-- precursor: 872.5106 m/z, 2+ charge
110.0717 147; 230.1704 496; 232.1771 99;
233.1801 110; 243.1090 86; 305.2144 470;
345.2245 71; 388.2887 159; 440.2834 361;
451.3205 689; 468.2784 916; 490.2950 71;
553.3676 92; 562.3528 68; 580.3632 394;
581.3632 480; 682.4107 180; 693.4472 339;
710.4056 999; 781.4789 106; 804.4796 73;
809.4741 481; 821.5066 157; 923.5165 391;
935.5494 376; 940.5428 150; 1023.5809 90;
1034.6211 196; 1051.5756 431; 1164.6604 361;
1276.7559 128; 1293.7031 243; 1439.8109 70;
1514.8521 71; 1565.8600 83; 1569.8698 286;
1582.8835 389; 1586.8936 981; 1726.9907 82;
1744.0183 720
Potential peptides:
1) (tmtpro)-YLEVNQLEK(tmtpro), probability 99%
Chemical formula: C67[13C]14H132N14[15N]4O23
Calculated mass: 1743.0064 Da
Error: +0.2 ppm
Share of listed intensity explained: 73%
Cleavages seen: 8 of 8
Taxon: Homo sapiens
Cleavage: one end was not made by the enzyme
Residues the ladder does not order: none
What each peak is: 243.1090 = internal-NQ, 305.2144 = intact tag, 440.2834 = a(1), 451.3205 = y(1), 468.2784 = b(1), 553.3676 = a(2), 562.3528 = y(2)-H2O, 580.3632 = y(2), 581.3632 = b(2), 682.4107 = a(3), 693.4472 = y(3), 710.4056 = b(3), 781.4789 = a(4), 804.4796 = y(4)-NH3, 809.4741 = b(4), 821.5066 = y(4), 923.5165 = b(5), 935.5494 = y(5), 1023.5809 = a(6), 1034.6211 = y(6), 1051.5756 = b(6), 1164.6604 = b(7), 1276.7559 = y(8), 1293.7031 = b(8), 1744.0183 = prec

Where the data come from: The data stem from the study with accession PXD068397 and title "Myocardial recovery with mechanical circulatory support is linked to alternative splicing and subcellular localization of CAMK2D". The sample under study is from Homo sapiens. Protease used: trypsin. Spectra were acquired on Q Exactive HF-X. Fragments with a clear isotope pattern were recalculated as singly charged ions.